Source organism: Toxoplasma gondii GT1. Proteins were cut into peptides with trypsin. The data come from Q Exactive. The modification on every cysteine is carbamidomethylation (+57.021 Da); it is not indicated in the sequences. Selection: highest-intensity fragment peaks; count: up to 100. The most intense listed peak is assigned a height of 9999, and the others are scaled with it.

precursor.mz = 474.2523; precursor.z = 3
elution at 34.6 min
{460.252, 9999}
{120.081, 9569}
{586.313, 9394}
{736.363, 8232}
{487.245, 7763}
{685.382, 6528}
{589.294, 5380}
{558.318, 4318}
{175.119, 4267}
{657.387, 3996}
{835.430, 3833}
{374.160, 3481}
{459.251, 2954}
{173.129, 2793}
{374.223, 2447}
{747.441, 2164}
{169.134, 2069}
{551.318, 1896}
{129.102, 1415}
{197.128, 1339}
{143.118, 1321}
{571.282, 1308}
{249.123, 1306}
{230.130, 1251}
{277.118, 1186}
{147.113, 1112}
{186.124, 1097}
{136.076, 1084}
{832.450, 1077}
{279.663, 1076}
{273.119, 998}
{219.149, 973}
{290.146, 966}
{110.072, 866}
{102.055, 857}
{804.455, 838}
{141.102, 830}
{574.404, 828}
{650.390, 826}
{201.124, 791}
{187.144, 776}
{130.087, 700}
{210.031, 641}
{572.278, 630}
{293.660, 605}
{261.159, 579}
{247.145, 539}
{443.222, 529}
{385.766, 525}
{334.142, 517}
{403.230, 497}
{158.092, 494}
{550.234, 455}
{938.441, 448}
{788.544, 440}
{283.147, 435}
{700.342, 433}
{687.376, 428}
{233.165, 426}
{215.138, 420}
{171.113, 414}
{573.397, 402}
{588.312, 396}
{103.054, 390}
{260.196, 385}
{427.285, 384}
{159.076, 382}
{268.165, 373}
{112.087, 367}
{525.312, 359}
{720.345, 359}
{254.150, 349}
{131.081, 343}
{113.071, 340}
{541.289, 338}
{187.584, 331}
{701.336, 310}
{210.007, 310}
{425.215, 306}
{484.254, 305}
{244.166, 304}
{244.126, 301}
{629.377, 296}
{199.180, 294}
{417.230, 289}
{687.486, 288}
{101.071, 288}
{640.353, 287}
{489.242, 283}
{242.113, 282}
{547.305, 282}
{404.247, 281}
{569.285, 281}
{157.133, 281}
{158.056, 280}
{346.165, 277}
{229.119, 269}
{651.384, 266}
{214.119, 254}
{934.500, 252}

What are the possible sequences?
RGCLVVFEGIDR
Conf.: confident, 99%

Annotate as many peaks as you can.
175.119 [y1], 290.146 [y2], 403.230 [y3], 460.252 [y4], 589.294 [y5], 736.363 [y6], 835.430 [y7], 934.500 [y8], 374.160 [b3], 187.584 [b3^2], 487.245 [b4], 244.126 [b4^2], 586.313 [b5], 293.660 [b5^2], 685.382 [b6], 832.450 [b7], 158.092 [y1-NH3], 273.119 [y2-NH3], 443.222 [y4-NH3], 571.282 [y5-H2O], 569.285 [b5-NH3], 346.165 [a3], 459.251 [a4], 558.318 [a5], 657.387 [a6], 804.455 [a7], 143.118 [int GI-CO], 171.113 [int GI], 201.124 [int ID-CO], 219.149 [int VF-CO], 229.119 [int ID], 247.145 [int VF], 249.123 [int FE-CO], 277.118 [int FE], 334.142 [int FEG], 102.055 [imm E], 112.087 [imm R-NH3], 120.081 [imm F]